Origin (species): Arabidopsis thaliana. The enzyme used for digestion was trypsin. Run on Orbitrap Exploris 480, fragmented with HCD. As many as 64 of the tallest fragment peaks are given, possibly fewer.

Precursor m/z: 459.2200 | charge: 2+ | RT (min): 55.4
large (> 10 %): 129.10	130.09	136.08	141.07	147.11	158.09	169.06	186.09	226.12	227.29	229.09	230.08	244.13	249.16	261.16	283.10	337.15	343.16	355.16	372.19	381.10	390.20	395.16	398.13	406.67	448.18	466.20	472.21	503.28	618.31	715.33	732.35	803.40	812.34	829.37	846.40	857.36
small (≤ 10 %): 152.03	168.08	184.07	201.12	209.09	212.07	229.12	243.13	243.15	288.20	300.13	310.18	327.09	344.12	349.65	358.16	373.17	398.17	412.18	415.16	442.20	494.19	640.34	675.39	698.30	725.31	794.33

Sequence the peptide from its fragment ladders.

The precursor sits at m/z 459.2200 with charge 2+, so the neutral mass is 916.425 Da.

Take water plus a proton (19.018) as the start and read the y series from the C-terminus:
y1 147.11: +128.09 = K
y2 261.16: +114.05 = N
y3 390.20: +129.04 = E
y4 503.28: +113.08 = L/I
y5 618.31: +115.03 = D
y6 732.35: +114.04 = N
y7 846.40: +114.05 = N
Last y -> MH+ (whole peptide): 71.03 = A

b ladder from the N-terminus, baseline proton = 1.007:
b2 186.09: +185.08 = a gap, perhaps A + N, or G + Q
b3 300.13: +114.04 = N
b4 415.16: +115.03 = D

The peptide matched here is ANNDLENK; its mass is calculated as 916.425 Da. Caveat: nothing in these steps tells L from I.

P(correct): 0.99
Explained peaks: 147.11 y1 | 261.16 y2 | 390.20 y3 | 503.28 y4 | 618.31 y5 | 732.35 y6 | 846.40 y7 | 186.09 b2 | 300.13 b3 | 415.16 b4 | 129.10 y1-H2O | 130.09 y1-NH3 | 243.15 y2-H2O | 244.13 y2-NH3 | 372.19 y3-H2O | 373.17 y3-NH3 | 715.33 y6-NH3 | 829.37 y7-NH3 | 168.08 b2-H2O | 169.06 b2-NH3 | 283.10 b3-NH3 | 398.13 b4-NH3 | 158.09 a2 | 201.12 internal DL-CO | 229.09 internal NN | 229.12 internal DL | 230.08 internal ND | 243.13 internal LE | 343.16 internal NDL | 344.12 internal NND | 358.16 internal DLE | 472.21 internal NDLE